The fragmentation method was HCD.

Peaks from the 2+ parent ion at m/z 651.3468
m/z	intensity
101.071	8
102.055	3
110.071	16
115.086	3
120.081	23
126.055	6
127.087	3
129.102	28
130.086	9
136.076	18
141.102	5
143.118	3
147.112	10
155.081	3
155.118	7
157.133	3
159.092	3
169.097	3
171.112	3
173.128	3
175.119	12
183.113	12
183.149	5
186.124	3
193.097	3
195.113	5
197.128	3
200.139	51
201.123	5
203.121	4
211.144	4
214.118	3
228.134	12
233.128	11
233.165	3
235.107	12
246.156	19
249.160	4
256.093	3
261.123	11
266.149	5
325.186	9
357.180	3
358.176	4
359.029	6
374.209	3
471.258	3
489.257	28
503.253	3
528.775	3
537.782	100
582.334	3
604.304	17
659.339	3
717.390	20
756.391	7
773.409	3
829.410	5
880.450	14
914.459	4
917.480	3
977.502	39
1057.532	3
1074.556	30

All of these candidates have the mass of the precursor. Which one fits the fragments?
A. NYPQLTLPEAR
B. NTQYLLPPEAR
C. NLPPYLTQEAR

Option C, NLPPYLTQEAR. Series b and y, matched ions: 2 for A, 2 for B and 12 for C.

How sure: 99%
Matched peaks:
m/z 537.782: y9^2
m/z 200.139: a2
m/z 977.502: y8
m/z 1074.556: y9
m/z 489.257: y8^2
m/z 717.390: y6
m/z 246.156: y2
m/z 136.076: immonium Y
m/z 604.304: y5
m/z 880.450: y7
m/z 228.134: b2
m/z 175.119: y1
m/z 261.123: PY internal
m/z 233.128: PY-28 internal
m/z 325.186: b3
m/z 101.071: immonium Q
m/z 183.149: LP-28 internal
m/z 195.113: PP internal
m/z 358.176: y3-17
m/z 211.144: LP internal
m/z 374.209: PYL internal
m/z 528.775: y9-18^2
m/z 1057.532: y9-17
m/z 503.253: y4
m/z 102.055: immonium E
m/z 471.258: LPPY internal